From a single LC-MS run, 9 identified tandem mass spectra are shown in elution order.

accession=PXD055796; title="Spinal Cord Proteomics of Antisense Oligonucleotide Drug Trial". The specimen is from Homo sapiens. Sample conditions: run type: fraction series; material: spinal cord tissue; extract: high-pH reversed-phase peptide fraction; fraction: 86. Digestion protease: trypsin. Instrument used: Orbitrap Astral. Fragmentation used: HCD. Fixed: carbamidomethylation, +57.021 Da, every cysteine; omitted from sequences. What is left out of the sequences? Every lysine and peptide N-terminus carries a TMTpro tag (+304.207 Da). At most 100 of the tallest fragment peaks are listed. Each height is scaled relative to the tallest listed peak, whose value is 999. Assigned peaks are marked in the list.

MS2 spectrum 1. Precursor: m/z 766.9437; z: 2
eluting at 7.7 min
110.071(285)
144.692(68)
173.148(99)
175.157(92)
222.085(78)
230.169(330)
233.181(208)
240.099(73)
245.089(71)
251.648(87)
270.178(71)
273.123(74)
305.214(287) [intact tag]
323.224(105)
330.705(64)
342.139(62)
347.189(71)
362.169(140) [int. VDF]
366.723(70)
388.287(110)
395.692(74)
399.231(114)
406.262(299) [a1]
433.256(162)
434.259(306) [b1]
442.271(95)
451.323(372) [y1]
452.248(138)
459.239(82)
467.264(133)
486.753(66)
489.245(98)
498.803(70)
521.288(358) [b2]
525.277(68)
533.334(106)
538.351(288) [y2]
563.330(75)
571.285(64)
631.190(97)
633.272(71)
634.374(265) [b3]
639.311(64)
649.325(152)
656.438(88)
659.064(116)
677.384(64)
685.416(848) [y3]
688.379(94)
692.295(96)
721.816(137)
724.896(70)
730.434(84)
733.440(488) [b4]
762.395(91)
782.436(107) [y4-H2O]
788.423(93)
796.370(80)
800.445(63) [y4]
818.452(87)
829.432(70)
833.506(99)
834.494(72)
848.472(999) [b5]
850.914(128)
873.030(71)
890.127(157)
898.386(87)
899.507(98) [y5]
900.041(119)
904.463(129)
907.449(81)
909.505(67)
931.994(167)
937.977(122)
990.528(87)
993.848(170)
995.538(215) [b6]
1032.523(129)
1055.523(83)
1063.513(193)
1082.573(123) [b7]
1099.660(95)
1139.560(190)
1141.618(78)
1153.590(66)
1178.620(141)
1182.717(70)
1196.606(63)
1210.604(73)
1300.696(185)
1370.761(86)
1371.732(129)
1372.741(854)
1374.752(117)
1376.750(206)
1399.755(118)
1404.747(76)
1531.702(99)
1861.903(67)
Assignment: ESLVDFSK, confident
Molecular formula: C57[13C]14H115N11[15N]4O21 | Precursor error: -1.0 ppm | Precursor neutral mass: 1531.873 Da | Residues whose order the peaks leave open: none

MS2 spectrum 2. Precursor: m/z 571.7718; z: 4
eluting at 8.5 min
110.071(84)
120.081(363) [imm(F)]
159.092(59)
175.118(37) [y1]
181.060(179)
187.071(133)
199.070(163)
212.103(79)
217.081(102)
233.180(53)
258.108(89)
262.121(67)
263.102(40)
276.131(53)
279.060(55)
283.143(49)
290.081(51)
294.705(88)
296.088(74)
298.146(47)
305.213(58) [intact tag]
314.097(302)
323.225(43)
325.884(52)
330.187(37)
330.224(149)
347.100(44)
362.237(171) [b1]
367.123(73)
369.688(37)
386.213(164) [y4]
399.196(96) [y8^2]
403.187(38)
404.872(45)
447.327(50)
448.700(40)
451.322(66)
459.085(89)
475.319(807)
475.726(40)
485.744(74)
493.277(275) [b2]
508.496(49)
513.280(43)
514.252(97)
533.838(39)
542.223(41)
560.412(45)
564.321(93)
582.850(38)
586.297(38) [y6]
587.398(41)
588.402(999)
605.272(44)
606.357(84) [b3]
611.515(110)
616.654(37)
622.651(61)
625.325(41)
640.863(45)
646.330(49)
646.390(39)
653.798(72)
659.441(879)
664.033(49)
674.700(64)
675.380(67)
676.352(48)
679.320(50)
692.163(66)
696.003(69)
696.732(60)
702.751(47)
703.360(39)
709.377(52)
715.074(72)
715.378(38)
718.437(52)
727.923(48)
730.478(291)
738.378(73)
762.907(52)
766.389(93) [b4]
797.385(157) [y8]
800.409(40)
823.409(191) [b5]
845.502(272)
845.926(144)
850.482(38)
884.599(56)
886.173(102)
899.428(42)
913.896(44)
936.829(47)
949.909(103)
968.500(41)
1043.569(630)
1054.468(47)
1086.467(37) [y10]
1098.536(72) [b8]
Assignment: GMLCGFGAVCEPNAEGPGR as its M+1 isotope, confident
Molecular formula: C89[13C]7H152N26[15N]2O30S3 | Precursor neutral mass: 2283.058 Da (M+1 peak) | Residues whose order the peaks leave open: F6-A8, C10-E11, P12-N13, A14-E15, G16-G18

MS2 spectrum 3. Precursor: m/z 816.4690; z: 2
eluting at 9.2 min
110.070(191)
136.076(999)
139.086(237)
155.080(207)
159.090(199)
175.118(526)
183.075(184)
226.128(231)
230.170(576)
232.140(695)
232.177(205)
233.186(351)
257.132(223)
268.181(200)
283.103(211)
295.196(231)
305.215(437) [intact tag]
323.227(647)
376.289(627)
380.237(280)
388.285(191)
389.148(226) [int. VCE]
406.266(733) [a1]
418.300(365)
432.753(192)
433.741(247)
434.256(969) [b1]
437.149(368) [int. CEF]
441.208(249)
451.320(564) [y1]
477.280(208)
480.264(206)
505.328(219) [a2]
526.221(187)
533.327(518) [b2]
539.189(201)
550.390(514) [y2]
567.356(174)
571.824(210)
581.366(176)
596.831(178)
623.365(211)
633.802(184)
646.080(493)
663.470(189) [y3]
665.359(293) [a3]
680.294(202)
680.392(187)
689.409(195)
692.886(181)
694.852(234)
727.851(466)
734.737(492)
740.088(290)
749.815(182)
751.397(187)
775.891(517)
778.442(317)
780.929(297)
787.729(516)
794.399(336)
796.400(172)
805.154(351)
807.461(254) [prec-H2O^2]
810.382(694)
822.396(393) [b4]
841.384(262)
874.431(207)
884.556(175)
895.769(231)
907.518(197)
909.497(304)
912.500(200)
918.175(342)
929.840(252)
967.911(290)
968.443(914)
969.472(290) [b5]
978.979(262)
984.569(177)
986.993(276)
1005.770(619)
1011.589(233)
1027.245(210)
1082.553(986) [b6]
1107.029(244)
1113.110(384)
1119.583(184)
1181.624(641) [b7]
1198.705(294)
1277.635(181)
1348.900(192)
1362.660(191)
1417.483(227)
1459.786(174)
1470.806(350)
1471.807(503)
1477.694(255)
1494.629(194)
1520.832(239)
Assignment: EVCEFLVK, confident
Molecular formula: C62[13C]14H124N12[15N]4O20S | Precursor error: -0.9 ppm | Precursor neutral mass: 1630.923 Da | Residues whose order the peaks leave open: C3-E4

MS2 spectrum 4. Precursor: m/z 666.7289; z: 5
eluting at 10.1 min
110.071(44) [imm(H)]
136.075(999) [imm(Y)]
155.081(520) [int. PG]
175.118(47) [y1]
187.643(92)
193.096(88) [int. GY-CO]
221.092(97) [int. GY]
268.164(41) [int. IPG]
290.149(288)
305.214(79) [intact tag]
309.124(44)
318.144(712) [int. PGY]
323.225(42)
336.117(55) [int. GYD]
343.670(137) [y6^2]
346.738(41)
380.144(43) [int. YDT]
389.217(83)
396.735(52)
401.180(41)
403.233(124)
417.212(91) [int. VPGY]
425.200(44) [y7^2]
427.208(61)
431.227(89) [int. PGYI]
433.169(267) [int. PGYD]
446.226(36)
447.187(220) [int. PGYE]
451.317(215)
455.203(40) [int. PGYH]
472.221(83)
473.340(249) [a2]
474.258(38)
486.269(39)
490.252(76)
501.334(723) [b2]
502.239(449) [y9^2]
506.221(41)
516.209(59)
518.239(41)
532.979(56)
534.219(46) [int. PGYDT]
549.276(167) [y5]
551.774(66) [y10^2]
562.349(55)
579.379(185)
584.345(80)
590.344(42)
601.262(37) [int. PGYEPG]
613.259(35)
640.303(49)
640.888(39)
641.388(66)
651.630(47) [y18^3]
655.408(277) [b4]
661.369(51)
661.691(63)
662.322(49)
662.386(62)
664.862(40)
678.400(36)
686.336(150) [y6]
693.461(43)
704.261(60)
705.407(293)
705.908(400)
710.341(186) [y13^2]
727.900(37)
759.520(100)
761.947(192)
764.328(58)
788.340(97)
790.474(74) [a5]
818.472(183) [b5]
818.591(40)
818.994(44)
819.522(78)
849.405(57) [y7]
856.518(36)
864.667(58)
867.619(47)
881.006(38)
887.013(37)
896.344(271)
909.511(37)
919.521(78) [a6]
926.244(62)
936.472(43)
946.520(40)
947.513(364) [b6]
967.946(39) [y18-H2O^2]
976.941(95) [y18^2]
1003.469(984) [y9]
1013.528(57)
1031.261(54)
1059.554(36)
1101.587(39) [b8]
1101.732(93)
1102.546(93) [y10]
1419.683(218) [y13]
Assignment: PVPGYEPGYIPGYDTPGYVPGYHGPGYR, fairly confident
Molecular formula: C152[13C]7H218N34[15N]2O43 | Precursor error: -2.2 ppm | Precursor neutral mass: 3328.608 Da | Residues whose order the peaks leave open: P1-V2, P3-G4, P7-G8, Y9-I10, P11-T15, P16-Y18, P20-G21, G24-Y27

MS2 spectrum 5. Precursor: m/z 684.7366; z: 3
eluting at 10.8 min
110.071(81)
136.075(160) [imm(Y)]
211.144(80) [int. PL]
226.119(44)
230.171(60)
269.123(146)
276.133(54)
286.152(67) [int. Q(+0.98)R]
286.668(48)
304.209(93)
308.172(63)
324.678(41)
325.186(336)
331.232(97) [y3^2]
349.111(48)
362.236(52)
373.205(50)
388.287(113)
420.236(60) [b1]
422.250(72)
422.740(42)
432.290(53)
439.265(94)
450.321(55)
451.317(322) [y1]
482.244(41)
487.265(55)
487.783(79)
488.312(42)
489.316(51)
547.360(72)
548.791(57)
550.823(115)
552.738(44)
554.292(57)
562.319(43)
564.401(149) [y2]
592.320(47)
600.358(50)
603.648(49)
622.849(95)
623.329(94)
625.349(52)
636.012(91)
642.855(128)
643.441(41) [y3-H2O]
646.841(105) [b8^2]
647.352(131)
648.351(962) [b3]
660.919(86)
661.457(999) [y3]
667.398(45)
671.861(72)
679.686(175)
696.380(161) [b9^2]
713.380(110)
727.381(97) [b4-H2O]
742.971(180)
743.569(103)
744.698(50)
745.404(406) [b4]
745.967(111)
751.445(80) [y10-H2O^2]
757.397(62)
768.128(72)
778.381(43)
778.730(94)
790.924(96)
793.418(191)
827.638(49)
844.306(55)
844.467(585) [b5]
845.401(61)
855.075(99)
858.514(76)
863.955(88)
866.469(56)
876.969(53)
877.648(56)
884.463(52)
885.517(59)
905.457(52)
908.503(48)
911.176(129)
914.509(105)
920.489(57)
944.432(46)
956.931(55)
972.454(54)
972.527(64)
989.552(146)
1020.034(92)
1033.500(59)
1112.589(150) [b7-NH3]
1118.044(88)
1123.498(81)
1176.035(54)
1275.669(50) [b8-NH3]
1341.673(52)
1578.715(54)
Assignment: DIDPVQ(+0.98)RYVPLK, fairly confident
Molecular formula: C82[13C]14H156N18[15N]4O26 | Precursor error: -1.6 ppm | Precursor neutral mass: 2051.188 Da | Residues whose order the peaks leave open: I2-D3, Q6-Y8

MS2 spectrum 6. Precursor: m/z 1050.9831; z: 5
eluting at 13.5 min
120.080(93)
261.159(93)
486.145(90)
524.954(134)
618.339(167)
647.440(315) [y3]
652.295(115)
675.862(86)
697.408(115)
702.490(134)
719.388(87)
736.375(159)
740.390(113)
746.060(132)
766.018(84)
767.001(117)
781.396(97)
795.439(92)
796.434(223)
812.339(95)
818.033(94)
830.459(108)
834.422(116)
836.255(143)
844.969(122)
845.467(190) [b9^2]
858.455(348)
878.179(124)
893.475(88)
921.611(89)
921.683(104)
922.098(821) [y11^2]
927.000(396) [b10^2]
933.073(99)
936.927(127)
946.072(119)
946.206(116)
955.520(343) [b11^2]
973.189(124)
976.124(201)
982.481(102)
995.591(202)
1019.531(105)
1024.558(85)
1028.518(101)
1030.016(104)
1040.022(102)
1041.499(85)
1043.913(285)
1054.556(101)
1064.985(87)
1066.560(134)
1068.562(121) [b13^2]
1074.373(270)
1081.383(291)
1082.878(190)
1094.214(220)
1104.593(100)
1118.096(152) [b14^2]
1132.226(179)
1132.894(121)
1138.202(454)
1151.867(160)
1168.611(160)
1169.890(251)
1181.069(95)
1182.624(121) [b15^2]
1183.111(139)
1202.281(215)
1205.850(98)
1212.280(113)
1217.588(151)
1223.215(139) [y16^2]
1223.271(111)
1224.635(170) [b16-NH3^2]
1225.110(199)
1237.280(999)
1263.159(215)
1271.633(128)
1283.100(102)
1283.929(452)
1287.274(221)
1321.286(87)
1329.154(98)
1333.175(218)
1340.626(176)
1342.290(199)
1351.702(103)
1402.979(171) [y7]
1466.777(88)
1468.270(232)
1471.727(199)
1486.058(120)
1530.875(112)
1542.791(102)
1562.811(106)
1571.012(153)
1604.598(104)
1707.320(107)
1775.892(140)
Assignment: KYYPTAEEVYGPEVETIVQEEDTQPLTEPIIKPVK as its M+1 isotope, fairly confident
Molecular formula: C216[13C]28H386N44[15N]8O73 | Precursor neutral mass: 5249.879 Da (M+1 peak) | Residues whose order the peaks leave open: K1-V9, P12-E13, T16-Q19, E20-Q24, P25-E28, P29-K32, P33-K35

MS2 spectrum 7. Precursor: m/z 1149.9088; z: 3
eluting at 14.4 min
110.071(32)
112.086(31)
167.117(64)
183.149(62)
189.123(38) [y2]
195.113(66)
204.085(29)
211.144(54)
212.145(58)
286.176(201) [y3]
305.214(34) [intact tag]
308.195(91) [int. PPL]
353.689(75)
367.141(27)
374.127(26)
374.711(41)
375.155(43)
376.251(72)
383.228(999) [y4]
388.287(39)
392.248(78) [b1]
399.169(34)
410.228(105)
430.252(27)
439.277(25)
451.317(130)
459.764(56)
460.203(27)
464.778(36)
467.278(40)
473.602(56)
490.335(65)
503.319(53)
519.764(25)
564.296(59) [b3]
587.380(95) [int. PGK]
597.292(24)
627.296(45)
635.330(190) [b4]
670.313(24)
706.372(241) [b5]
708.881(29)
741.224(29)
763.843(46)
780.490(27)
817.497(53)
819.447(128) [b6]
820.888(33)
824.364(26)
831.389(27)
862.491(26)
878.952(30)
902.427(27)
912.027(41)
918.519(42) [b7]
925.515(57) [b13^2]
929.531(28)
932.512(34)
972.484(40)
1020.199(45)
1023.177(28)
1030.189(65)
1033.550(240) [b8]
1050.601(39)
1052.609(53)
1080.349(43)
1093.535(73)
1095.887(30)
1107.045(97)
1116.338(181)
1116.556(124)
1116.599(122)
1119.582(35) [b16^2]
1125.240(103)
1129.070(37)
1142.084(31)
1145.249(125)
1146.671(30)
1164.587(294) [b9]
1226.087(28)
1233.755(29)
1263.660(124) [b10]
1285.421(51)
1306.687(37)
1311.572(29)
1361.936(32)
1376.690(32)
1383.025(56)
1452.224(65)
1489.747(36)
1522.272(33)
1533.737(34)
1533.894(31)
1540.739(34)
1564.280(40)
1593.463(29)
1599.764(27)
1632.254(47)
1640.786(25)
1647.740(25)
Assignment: SGDAAIVDMVPGKPMCVESFSDYPPLG, confident
Molecular formula: C140[13C]14H241N31[15N]4O47S3 | Precursor error: -0.3 ppm | Precursor neutral mass: 3446.705 Da | Residues whose order the peaks leave open: G2-D3, P11-K13, P14-C16, V17-Y23, L26-G27

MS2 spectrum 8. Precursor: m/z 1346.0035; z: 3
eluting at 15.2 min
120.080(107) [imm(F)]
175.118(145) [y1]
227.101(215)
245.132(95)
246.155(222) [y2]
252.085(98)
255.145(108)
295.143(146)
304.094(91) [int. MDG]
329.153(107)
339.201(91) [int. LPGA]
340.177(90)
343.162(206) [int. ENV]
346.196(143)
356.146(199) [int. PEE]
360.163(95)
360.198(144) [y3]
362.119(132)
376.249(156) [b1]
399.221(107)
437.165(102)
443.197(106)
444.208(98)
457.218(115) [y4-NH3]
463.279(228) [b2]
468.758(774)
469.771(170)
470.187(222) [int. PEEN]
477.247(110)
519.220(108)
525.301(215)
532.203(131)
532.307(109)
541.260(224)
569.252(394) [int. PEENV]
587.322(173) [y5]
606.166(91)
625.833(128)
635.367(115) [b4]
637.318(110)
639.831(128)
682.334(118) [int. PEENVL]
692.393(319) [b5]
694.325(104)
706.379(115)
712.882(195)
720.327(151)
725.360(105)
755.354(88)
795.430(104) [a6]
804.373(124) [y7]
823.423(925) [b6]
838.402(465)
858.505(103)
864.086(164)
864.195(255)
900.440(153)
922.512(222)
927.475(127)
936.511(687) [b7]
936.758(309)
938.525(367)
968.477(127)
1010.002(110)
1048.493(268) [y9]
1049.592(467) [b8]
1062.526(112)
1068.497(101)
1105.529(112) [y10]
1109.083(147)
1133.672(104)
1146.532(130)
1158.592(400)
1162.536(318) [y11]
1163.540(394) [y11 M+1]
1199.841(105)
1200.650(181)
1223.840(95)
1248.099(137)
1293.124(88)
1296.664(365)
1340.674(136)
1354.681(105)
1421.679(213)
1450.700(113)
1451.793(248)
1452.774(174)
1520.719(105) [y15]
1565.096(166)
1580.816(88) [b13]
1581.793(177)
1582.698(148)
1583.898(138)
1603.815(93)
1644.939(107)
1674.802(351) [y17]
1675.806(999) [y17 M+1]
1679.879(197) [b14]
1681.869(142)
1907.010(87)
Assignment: ASATGMIIMDGVEVPEENVLPGASSLGGPFGCLNNAR as its M+1 isotope, confident
Molecular formula: C166[13C]7H281N45[15N]2O57S3 | Precursor neutral mass: 4034.989 Da (M+1 peak) | Residues whose order the peaks leave open: A3-T4, M9-E13, P15-L20, P21-G22, A23-L26, P29-F30, G31-C32, L33-N34

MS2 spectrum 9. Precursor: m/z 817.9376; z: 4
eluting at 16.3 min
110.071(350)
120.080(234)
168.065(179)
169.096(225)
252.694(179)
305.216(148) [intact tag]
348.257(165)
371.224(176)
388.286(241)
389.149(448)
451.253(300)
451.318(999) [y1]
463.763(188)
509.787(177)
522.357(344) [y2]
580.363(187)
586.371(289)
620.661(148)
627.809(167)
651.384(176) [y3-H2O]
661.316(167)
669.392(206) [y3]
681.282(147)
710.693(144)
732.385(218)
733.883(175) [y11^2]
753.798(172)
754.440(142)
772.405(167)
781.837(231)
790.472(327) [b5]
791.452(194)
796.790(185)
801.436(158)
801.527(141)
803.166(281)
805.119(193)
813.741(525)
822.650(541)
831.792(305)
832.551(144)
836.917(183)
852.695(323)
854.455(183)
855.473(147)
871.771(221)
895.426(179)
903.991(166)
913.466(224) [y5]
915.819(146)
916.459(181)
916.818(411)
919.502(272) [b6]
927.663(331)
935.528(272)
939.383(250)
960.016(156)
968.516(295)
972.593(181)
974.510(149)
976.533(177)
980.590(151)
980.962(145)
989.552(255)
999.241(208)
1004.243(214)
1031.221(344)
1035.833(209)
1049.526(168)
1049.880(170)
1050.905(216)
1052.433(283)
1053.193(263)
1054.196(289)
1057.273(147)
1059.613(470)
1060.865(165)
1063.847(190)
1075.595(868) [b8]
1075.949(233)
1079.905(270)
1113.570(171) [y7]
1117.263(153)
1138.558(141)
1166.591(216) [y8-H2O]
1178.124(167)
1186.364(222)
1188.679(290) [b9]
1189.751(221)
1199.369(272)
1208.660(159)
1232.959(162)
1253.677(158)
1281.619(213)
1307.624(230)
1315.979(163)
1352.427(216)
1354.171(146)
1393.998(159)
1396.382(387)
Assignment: PTLSSEVGIIICDIANPASLDEM(+15.99)AK, fairly confident
Molecular formula: C129[13C]14H240N30[15N]4O47S2 | Precursor error: -0.4 ppm | Precursor neutral mass: 3267.721 Da | Residues whose order the peaks leave open: P1-S5, V7-G8, I10-I14, A15-A18, S19-L20, D21-E22